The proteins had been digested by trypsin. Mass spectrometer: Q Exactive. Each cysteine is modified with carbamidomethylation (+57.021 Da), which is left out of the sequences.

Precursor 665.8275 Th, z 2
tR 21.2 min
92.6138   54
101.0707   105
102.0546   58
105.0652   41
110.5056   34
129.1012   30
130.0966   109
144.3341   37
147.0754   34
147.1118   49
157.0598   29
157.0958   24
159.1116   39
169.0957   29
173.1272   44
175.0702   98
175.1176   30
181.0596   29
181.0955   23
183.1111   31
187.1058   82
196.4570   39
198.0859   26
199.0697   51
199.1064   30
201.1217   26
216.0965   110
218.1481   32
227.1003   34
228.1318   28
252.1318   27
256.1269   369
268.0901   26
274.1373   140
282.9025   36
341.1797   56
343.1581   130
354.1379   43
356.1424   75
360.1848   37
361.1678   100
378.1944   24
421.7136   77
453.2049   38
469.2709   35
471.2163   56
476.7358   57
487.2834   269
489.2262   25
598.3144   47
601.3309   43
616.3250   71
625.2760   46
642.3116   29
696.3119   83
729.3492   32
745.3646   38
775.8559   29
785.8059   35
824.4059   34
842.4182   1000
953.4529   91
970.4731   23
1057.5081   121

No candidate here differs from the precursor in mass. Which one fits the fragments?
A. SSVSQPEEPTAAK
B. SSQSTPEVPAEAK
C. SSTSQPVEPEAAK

SSVSQPEEPTAAK, labeled A. Matched b and y ions per candidate: 13 for A, 3 for B and 3 for C.

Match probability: 99%
Matched peaks: 147.1118 -> y1 +K | 218.1481 -> y2 +A | 487.2834 -> y5 +PTA | 616.3250 -> y6 +E | 745.3646 -> y7 +E | 842.4182 -> y8 +P | 421.7136 -> y8++ | 970.4731 -> y9 +Q | 1057.5081 -> y10 +S | 175.0702 -> b2 +SS | 274.1373 -> b3 +V | 361.1678 -> b4 +S | 489.2262 -> b5 +Q | 129.1012 -> y1-H2O | 201.1217 -> y2-NH3 | 469.2709 -> y5-H2O | 598.3144 -> y6-H2O | 824.4059 -> y8-H2O | 953.4529 -> y9-NH3 | 476.7358 -> y9-H2O++ | 157.0598 -> b2-H2O | 256.1269 -> b3-H2O | 343.1581 -> b4-H2O | 471.2163 -> b5-H2O | 147.0754 -> a2 | 159.1116 -> internal SV-CO | 169.0957 -> internal SV-H2O | 181.0955 -> internal PT-H2O | 187.1058 -> internal SV | 198.0859 -> internal SQ-H2O | 199.1064 -> internal PT | 216.0965 -> internal SQ | 227.1003 -> internal PE | 341.1797 -> internal PTAA | 356.1424 -> internal PEE | 625.2760 -> internal PEEPTA | 101.0707 -> imm Q | 102.0546 -> imm E